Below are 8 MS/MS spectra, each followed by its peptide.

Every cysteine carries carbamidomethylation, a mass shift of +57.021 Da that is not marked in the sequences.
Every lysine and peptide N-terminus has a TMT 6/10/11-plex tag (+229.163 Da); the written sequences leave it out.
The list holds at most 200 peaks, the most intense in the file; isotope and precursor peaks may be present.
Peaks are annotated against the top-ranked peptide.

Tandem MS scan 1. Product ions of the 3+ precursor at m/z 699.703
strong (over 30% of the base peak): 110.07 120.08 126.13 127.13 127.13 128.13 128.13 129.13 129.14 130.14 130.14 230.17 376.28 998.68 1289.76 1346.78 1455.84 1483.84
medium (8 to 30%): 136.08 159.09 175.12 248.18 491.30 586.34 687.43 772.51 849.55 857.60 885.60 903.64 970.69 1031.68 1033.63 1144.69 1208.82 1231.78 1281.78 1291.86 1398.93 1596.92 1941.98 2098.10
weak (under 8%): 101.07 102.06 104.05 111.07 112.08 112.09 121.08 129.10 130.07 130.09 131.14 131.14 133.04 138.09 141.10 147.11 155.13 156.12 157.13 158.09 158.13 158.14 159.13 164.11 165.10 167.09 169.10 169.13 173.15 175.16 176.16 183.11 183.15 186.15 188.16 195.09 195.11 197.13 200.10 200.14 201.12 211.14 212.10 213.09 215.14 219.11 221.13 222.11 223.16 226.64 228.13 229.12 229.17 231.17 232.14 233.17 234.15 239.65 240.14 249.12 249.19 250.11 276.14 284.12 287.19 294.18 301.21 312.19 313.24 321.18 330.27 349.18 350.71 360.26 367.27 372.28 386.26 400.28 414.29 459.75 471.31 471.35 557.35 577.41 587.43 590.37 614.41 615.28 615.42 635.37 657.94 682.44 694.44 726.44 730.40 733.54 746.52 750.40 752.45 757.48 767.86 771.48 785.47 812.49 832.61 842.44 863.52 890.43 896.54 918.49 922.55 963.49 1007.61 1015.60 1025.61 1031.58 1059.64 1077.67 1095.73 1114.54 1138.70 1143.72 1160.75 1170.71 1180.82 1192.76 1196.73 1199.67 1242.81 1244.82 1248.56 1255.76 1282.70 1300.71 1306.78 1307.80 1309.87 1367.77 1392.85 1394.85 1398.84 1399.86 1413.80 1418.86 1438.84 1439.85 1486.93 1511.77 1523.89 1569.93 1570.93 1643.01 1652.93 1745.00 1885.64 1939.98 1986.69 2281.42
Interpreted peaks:
175.12: y1 +R
232.14: y2 +G
849.55: y5 +KLF
1511.77: y11
287.19: b1 +G
400.28: b2 +L
471.31: b3 +A
586.34: b4 +D
730.40: b6 +SG
890.43: b7 +C
1248.56: b10 +WGD
158.09: y1-NH3
372.28: a2
112.09: imm. R-NH3
120.08: imm. F
133.04: imm. C(cam)
159.09: imm. W
230.17: whole tag
126.13: reporter ion
127.13: reporter ion
127.13: reporter ion
128.13: reporter ion
128.13: reporter ion
129.13: reporter ion
129.14: reporter ion
130.14: reporter ion
130.14: reporter ion
131.14: reporter ion
131.14: reporter ion
121.08: imm. F isotope
231.17: whole tag isotope
Shortlist:
1. GLADSGCWGDKLFGR [fairly high, 90%]
Modifications: only the fixed ones | Molecular formula: C87[13C]8H147N23[15N]2O26S | Intensity explained: 45% | Bonds covered: 9 of 14 | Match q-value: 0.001 | Protein's organism: Homo sapiens | Neutral mass: 2096.087 Da

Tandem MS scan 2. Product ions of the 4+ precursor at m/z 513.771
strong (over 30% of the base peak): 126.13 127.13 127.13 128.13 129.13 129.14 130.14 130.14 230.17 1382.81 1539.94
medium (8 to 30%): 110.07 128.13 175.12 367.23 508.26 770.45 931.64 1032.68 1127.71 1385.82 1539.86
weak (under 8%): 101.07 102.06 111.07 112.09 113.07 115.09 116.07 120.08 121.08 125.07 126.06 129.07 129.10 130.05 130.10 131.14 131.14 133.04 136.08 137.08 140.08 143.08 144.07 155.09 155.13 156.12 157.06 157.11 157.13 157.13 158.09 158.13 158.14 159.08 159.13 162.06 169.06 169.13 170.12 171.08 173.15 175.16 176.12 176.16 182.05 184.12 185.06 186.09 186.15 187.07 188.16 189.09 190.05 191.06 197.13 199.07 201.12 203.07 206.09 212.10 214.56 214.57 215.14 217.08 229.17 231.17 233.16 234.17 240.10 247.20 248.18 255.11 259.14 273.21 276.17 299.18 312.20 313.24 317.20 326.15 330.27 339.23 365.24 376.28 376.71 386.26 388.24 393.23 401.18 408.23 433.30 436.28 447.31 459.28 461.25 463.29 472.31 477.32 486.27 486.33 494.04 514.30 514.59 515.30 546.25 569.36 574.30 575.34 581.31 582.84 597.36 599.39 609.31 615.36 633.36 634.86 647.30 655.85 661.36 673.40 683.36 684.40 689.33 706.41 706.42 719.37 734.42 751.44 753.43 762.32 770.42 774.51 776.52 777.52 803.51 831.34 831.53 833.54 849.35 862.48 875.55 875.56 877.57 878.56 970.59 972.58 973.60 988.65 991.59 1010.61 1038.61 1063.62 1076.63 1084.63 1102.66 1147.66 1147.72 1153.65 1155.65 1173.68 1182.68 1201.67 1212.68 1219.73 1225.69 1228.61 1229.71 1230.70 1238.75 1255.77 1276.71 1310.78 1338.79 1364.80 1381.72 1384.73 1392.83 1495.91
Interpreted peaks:
175.12: y1 +R
276.17: y2 +T
719.37: y6
1076.63: y7 +K
1147.66: y8 +A
1276.71: y9 +E
317.20: b1 +S
388.24: b2 +A
459.28: b3 +A
574.30: b4 +D
689.33: b5 +D
157.11: y1-H2O
158.09: y1-NH3
259.14: y2-NH3
102.06: imm. E
112.09: imm. R-NH3
230.17: whole tag
126.13: reporter ion
127.13: reporter ion
127.13: reporter ion
128.13: reporter ion
128.13: reporter ion
129.13: reporter ion
129.14: reporter ion
130.14: reporter ion
130.14: reporter ion
131.14: reporter ion
131.14: reporter ion
176.12: y1 isotope
231.17: whole tag isotope
Shortlist:
1. SAADDSEAKSNELTR [fairly high, 90%]
Modifications: only the fixed ones | Molecular formula: C78[13C]8H144N22[15N]2O33 | Intensity explained: 45% | Bonds covered: 11 of 14 | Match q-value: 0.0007 | Protein's organism: Homo sapiens | Neutral mass: 2051.055 Da

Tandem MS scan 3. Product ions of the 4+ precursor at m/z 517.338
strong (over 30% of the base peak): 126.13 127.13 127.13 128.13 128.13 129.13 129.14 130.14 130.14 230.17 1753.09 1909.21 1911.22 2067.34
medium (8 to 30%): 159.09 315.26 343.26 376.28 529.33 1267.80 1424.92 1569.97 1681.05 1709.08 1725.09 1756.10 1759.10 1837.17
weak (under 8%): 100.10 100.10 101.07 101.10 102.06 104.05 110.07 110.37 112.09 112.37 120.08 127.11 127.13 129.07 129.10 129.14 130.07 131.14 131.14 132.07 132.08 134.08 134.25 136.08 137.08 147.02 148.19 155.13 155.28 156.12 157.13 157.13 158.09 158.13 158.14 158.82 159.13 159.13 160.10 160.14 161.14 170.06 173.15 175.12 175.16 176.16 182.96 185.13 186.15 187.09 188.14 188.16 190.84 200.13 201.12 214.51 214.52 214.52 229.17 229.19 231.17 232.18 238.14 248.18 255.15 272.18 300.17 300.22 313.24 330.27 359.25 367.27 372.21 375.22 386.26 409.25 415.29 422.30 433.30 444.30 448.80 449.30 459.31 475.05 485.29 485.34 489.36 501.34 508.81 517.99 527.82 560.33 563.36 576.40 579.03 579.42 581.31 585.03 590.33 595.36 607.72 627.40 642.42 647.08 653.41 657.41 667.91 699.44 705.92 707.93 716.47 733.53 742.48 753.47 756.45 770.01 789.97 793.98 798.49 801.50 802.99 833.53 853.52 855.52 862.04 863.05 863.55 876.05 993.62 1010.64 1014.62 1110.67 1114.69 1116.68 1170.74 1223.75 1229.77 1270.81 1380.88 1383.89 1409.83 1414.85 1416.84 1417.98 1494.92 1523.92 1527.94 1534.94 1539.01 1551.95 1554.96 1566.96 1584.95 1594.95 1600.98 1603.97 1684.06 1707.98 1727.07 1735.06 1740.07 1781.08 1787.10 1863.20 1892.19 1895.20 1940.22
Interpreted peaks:
376.28: y1 +K
733.53: y2 +K
367.27: y2²⁺
448.80: y3²⁺ +Y
1010.64: y4 +N
1424.92: y6 +GK
343.26: b1 +L
529.33: b2 +W
642.42: b3 +L
699.44: b4 +G
1170.74: b6 +KN
359.25: y1-NH3
993.62: y4-NH3
315.26: a1
501.34: a2
136.08: imm. Y
159.09: imm. W
230.17: whole tag
126.13: reporter ion
127.13: reporter ion
127.13: reporter ion
127.13: reporter ion
128.13: reporter ion
128.13: reporter ion
129.13: reporter ion
129.14: reporter ion
129.14: reporter ion
130.14: reporter ion
130.14: reporter ion
131.14: reporter ion
131.14: reporter ion
137.08: imm. Y isotope
160.10: imm. W isotope
231.17: whole tag isotope
232.18: whole tag 2nd isotope
Shortlist:
1. LWLGKNYKK [fairly high, 90%]
Modifications: only the fixed ones | Molecular formula: C88[13C]16H168N18[15N]4O20 | Intensity explained: 57% | Bonds covered: 8 of 8 | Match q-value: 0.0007 | Protein's organism: Homo sapiens | Neutral mass: 2065.323 Da

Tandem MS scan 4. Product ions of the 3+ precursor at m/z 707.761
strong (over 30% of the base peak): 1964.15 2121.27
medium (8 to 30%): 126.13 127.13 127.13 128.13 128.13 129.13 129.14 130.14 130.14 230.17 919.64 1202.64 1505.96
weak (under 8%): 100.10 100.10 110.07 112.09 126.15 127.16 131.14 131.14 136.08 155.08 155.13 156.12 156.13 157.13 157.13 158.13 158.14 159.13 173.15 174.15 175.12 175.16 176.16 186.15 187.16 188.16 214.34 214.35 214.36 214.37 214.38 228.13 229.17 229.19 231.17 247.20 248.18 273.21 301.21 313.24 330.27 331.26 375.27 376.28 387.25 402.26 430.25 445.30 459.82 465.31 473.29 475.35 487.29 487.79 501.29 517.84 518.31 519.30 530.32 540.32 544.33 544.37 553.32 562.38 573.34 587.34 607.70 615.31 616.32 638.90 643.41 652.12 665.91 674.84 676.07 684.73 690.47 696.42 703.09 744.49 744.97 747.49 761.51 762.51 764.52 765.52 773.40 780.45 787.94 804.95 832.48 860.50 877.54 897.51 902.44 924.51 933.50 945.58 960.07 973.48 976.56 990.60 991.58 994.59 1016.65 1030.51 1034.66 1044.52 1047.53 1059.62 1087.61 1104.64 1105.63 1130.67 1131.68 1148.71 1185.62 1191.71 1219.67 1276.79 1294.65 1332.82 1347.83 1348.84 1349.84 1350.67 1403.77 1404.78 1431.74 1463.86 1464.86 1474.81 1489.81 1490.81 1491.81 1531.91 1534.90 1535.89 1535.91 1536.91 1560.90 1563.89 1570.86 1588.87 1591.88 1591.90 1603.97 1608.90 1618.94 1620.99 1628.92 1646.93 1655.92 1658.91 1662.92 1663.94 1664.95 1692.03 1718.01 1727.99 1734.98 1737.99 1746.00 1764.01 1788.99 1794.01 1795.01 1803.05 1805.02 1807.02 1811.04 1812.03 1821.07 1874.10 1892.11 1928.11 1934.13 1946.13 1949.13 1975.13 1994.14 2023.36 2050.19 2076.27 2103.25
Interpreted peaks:
376.28: y1 +K
475.35: y2 +V
562.38: y3 +S
919.64: y4 +K
1034.66: y5 +D
517.84: y5²⁺
1148.71: y6 +N
1505.96: y7 +K
1620.99: y8 +D
1692.03: y9 +A
1821.07: y10 +E
607.70: y10³⁺
301.21: b1 +A
430.25: b2 +E
501.29: b3 +A
616.32: b4 +D
487.29: b5²⁺ +K
1087.61: b6 +N
1202.64: b7 +D
780.45: b8²⁺ +K
1646.93: b9 +S
1746.00: b10 +V
544.37: y3-H2O
1016.65: y5-H2O
744.49: y7-H2O²⁺
744.97: y7-NH3²⁺
1603.97: y8-NH3
1803.05: y10-H2O
1185.62: b7-NH3
1628.92: b9-H2O
1727.99: b10-H2O
273.21: a1
402.26: a2
473.29: a3
1059.62: a6
1618.94: a9
1718.01: a10
2121.27: parent
544.33: internal-ADK
587.34: internal-DKN
230.17: whole tag
126.13: reporter ion
127.13: reporter ion
127.13: reporter ion
128.13: reporter ion
128.13: reporter ion
129.13: reporter ion
129.14: reporter ion
130.14: reporter ion
130.14: reporter ion
131.14: reporter ion
131.14: reporter ion
231.17: whole tag isotope
Shortlist:
1. AEADKNDKSVK [high, 99%]
Modifications: only the fixed ones | Molecular formula: C81[13C]16H165N19[15N]4O28 | Intensity explained: 69% | Bonds covered: 10 of 10 | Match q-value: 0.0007 | Protein's organism: Homo sapiens | Neutral mass: 2120.261 Da

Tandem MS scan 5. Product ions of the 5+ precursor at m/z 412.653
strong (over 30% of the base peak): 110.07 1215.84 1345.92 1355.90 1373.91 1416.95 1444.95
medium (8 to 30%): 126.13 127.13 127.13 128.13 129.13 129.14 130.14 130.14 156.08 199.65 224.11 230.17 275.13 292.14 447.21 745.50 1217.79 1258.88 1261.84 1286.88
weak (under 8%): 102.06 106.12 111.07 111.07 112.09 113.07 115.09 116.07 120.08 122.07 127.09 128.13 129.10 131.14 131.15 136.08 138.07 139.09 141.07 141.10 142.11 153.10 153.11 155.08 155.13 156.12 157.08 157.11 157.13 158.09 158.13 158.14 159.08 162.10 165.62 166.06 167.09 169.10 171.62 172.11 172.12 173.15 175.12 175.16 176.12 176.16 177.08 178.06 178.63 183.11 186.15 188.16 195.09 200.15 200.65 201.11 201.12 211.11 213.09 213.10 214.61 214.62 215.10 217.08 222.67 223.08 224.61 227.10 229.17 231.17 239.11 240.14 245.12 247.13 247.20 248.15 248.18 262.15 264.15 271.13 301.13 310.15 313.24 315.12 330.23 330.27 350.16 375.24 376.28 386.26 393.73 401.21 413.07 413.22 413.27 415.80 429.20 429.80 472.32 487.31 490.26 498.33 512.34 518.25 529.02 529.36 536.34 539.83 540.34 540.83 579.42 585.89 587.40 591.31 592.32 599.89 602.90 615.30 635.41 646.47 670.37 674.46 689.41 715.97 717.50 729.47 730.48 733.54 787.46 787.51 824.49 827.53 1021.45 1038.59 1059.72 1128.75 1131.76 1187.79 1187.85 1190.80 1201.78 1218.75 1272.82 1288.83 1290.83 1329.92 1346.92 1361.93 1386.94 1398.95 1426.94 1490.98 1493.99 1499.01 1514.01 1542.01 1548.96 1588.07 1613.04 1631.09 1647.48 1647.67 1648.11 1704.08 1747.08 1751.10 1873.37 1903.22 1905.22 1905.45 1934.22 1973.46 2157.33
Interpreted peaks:
156.08: y1 +H
350.16: y3 +GH
447.21: y4 +P
224.11: y4²⁺
518.25: y5 +A
615.30: y6 +P
674.46: b2 +SK
745.50: b3 +A
429.80: b4²⁺ +L
1215.84: b5 +K
1286.88: b6 +A
1373.91: b7 +S
1444.95: b8 +A
1542.01: b9 +P
1613.04: b10 +A
138.07: y1-H2O
275.13: y2-H2O
429.20: y4-H2O
1355.90: b7-H2O
1426.94: b8-H2O
646.47: a2
717.50: a3
1187.85: a5
1258.88: a6
1345.92: a7
1416.95: a8
1514.01: a9
127.09: internal-PG-CO
141.07: internal-AS-H2O
141.10: internal-AP-CO
155.08: internal-PG
159.08: internal-AS
167.09: internal-GH-CO
169.10: internal-AP
195.09: internal-GH
240.14: internal-APA
292.14: internal-PGH
110.07: imm. H
230.17: whole tag
126.13: reporter ion
127.13: reporter ion
127.13: reporter ion
128.13: reporter ion
128.13: reporter ion
129.13: reporter ion
129.14: reporter ion
130.14: reporter ion
130.14: reporter ion
131.14: reporter ion
131.15: reporter ion
111.07: imm. H isotope
142.11: internal-AP-CO isotope
157.08: y1 isotope
224.61: y4²⁺ isotope
231.17: whole tag isotope
1346.92: a7 isotope
Shortlist:
1. SKALKASAPAPGHH [high, 99%]
Modifications: only the fixed ones | Molecular formula: C84[13C]12H158N23[15N]3O23 | Intensity explained: 74% | Bonds covered: 11 of 13 | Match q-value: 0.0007 | Protein's organism: Homo sapiens | Neutral mass: 2058.229 Da

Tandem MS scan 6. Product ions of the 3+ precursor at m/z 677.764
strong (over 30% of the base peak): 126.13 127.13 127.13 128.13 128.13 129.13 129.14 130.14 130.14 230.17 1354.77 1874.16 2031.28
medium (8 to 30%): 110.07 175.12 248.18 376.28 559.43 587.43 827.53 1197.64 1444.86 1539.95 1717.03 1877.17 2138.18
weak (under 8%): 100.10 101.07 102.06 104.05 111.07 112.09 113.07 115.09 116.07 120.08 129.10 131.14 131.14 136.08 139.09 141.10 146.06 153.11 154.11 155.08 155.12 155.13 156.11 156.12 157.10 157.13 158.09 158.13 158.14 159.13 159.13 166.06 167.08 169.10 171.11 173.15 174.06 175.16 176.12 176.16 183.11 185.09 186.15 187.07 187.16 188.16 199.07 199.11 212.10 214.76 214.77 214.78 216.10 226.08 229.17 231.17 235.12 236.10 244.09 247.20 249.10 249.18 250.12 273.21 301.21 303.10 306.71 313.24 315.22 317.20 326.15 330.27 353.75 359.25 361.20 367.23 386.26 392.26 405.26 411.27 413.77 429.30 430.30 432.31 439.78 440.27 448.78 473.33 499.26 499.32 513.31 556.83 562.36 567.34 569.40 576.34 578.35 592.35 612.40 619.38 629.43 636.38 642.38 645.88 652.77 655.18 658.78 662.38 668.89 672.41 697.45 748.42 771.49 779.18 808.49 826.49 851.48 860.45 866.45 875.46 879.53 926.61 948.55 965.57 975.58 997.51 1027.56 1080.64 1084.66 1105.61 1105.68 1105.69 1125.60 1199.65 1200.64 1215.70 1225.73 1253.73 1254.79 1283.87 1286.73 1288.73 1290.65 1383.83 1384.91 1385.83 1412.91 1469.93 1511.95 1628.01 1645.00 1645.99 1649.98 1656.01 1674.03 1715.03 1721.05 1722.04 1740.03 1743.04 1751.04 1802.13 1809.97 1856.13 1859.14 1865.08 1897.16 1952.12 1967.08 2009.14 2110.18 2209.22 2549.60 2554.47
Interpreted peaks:
376.28: y1 +K
562.36: y2 +W
619.38: y3 +G
748.42: y4 +E
1105.68: y5 +K
1444.86: y8 +PLE
587.43: b1 +K
926.61: b4 +PLE
1283.87: b5 +K
1412.91: b6 +E
1469.93: b7 +G
1656.01: b8 +W
359.25: y1-NH3
559.43: a1
1384.91: a6
1628.01: a8
2031.28: parent
102.06: imm. E
230.17: whole tag
126.13: reporter ion
127.13: reporter ion
127.13: reporter ion
128.13: reporter ion
128.13: reporter ion
129.13: reporter ion
129.14: reporter ion
130.14: reporter ion
130.14: reporter ion
131.14: reporter ion
131.14: reporter ion
231.17: whole tag isotope
Shortlist:
1. KPLEKEGWK [fairly high, 90%]
Modifications: only the fixed ones | Molecular formula: C84[13C]16H163N17[15N]4O22 | Intensity explained: 67% | Bonds covered: 6 of 8 | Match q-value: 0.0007 | Protein's organism: Homo sapiens | Neutral mass: 2030.270 Da

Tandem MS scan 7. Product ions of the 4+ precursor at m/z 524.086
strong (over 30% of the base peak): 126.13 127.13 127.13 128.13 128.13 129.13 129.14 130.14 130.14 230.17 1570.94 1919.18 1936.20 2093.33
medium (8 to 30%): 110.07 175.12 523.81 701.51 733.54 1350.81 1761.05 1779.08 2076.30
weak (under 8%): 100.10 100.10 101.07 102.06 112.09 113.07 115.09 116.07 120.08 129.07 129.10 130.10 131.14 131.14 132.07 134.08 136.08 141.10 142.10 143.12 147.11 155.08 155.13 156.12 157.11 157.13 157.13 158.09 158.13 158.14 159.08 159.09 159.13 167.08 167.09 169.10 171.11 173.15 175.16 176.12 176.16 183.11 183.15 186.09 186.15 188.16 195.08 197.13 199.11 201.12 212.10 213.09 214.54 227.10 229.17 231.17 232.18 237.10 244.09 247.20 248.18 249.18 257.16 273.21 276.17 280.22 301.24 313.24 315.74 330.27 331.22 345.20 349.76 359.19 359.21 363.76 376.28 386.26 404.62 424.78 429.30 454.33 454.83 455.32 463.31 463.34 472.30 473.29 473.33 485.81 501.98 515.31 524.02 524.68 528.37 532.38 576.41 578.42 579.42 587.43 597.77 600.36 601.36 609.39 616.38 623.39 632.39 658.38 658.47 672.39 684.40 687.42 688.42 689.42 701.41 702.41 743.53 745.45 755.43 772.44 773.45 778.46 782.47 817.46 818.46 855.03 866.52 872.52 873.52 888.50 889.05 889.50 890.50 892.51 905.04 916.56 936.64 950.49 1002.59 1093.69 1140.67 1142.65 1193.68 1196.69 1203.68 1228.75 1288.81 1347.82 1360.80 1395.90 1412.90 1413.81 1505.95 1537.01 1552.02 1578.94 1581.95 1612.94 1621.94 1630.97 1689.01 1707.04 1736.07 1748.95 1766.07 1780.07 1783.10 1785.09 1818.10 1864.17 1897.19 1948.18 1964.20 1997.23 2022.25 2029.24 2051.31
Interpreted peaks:
376.28: y1 +K
733.54: y2 +K
424.78: y3²⁺ +D
1140.67: y5 +YE
1350.81: y7 +PI
587.43: b1 +K
743.53: b2 +R
623.39: b6²⁺
1360.80: b7 +D
745.45: y8-NH3²⁺
363.76: b2-NH3²⁺
936.64: b4-NH3
1228.75: b6-NH3
672.39: b7-NH3²⁺
2093.33: parent
102.06: imm. E
112.09: imm. R-NH3
136.08: imm. Y
230.17: whole tag
126.13: reporter ion
127.13: reporter ion
127.13: reporter ion
128.13: reporter ion
128.13: reporter ion
129.13: reporter ion
129.14: reporter ion
130.14: reporter ion
130.14: reporter ion
131.14: reporter ion
131.14: reporter ion
231.17: whole tag isotope
232.18: whole tag 2nd isotope
Shortlist:
1. KRPIYEDKK [fairly high, 90%]
Modifications: only the fixed ones | Molecular formula: C85[13C]16H169N19[15N]4O23 | Intensity explained: 57% | Bonds covered: 6 of 8 | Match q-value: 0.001 | Protein's organism: Homo sapiens | Neutral mass: 2092.315 Da

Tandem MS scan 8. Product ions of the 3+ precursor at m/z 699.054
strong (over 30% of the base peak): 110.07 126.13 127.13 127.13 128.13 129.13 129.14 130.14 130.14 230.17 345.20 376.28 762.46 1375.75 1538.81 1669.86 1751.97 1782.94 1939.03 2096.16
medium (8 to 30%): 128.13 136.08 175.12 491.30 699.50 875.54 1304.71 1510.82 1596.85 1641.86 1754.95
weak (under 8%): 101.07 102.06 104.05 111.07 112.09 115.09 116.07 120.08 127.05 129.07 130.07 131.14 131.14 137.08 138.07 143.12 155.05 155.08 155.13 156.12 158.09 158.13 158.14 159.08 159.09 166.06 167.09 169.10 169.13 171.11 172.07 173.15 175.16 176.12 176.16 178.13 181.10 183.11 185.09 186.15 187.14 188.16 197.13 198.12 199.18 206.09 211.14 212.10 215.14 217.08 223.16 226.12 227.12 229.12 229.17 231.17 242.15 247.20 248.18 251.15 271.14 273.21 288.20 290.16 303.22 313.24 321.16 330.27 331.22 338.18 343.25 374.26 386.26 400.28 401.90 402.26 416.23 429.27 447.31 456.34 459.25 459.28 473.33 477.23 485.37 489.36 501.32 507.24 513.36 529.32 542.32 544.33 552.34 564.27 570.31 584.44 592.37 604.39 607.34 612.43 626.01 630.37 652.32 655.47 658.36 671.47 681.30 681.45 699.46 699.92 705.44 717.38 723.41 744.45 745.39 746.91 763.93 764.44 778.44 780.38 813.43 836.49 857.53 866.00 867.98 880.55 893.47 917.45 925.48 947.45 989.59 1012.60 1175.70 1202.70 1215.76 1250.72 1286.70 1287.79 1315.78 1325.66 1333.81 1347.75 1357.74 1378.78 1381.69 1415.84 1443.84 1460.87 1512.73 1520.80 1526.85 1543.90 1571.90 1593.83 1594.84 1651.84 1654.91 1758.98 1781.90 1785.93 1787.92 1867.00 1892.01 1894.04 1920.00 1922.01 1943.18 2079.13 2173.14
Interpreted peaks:
175.12: y1 +R
338.18: y2 +Y
652.32: y4 +QW
780.38: y5 +Q
893.47: y6 +L
1250.72: y7 +K
1378.78: y8 +Q
345.20: b1 +D
570.31: b3 +PQ
717.38: b4 +F
1202.70: b6 +QK
1315.78: b7 +L
1443.84: b8 +Q
1571.90: b9 +Q
158.09: y1-NH3
321.16: y2-NH3
507.24: y3-NH3
542.32: a3
1287.79: a7
1415.84: a8
1543.90: a9
101.07: imm. Q
112.09: imm. R-NH3
120.08: imm. F
136.08: imm. Y
159.09: imm. W
230.17: whole tag
126.13: reporter ion
127.13: reporter ion
127.13: reporter ion
128.13: reporter ion
128.13: reporter ion
129.13: reporter ion
129.14: reporter ion
130.14: reporter ion
130.14: reporter ion
131.14: reporter ion
131.14: reporter ion
137.08: imm. Y isotope
176.12: y1 isotope
231.17: whole tag isotope
Shortlist:
1. DPQFQKLQQWYR [fairly high, 90%]
Modifications: only the fixed ones | Molecular formula: C92[13C]8H149N23[15N]2O24 | Intensity explained: 38% | Bonds covered: 10 of 11 | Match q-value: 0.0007 | Protein's organism: Homo sapiens | Neutral mass: 2094.140 Da

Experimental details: Species: Homo sapiens. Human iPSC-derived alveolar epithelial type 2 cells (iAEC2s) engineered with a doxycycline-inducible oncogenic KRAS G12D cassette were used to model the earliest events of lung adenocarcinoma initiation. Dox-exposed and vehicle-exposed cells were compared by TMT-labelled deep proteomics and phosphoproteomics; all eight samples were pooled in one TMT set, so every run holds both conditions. Proteins were digested with trypsin. The data come from Q Exactive HF-X. Peaks come from MaxQuant's processed lists, in which most multiply charged fragments are given as 1+.